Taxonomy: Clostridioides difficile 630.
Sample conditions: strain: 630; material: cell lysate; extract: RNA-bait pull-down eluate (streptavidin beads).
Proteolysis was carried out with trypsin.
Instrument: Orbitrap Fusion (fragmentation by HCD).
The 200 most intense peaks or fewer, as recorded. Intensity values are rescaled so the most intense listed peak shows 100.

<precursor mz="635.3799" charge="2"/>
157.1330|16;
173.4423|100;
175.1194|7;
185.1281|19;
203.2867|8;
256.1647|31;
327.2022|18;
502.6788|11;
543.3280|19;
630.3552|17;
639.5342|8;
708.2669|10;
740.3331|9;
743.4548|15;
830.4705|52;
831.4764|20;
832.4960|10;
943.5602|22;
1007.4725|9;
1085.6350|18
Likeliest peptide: AIAAISLSGPTIR
Assignment confidence: high, 99%
Monoisotopic mass: 1268.7452 Da
Precursor error: +0.0 ppm
Intensity explained: 61%
Bond coverage: 8 of 12
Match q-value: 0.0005
Protein match: Glycerol operon regulatory protein (CD630_24300, Q182B7)
Protein positions: 218-230
Species: Clostridioides difficile
Measured neutral mass: 1268.745 Da
Peak labels: y(1) = 175.1194; y(5) = 543.3280; y(6) = 630.3552; y(7) = 743.4548; y(8) = 830.4705; y(9) = 943.5602; y(11) = 1085.6350; b(2) = 185.1281; b(3) = 256.1647; b(4) = 327.2022; a(2) = 157.1330; y(8) isotope = 831.4764